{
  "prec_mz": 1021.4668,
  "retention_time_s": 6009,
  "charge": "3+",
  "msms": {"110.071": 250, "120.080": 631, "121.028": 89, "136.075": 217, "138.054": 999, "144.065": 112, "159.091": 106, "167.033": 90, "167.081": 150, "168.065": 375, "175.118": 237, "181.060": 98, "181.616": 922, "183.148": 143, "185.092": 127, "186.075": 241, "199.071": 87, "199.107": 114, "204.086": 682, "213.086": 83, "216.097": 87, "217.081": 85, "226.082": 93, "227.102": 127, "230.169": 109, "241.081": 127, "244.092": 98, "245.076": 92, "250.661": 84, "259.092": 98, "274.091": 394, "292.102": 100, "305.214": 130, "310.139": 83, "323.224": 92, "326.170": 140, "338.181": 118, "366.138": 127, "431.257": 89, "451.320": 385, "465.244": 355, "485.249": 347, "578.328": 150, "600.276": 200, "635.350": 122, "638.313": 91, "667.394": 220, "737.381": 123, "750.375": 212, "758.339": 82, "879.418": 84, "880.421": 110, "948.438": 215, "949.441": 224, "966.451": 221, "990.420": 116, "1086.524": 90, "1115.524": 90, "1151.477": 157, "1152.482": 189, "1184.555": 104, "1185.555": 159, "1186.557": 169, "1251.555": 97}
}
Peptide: [+304.2071]-C[+57.0215]IGDESFALGSQNEVYC[+57.0215]LDDFYR
Conf.: confident, 99%
Other candidates: -
Mods: a TMTpro tag on the N-terminus, carbamidomethylation on C1 and carbamidomethylation on C17; Elemental formula: C127[13C]7H197N31[15N]2O45S2; Calculated monoisotopic mass: 3061.3758 Da; Intensity explained: 32%; Cleavages seen: 12 of 22; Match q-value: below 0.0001; Taxon: Homo sapiens; Neutral mass: 3061.379 Da; Residues whose order the peaks leave open: F7-A8, L9-V15, Y16-D19
Peak annotations: 175.118 y1, 338.181 y2, 485.249 y3, 600.276 y4, 1151.477 y8, 465.244 b1, 578.328 b2, 635.350 b3, 750.375 b4, 879.418 b5, 966.451 b6, 1184.555 b8, 948.438 b6-H2O, 120.080 F immonium, 136.075 Y immonium, 305.214 intact tag, 949.441 b6-H2O+i, 1152.482 y8+i

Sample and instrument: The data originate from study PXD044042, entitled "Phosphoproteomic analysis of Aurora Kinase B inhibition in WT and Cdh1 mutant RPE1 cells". The sample originates from Homo sapiens. Sample conditions: strain: RPE1; material: cells; tmt mix: wild type and Cdh1 mutant, barasertib and untreated. The peptides come from proteins digested with trypsin. How were the spectra acquired? On Orbitrap Eclipse, using HCD.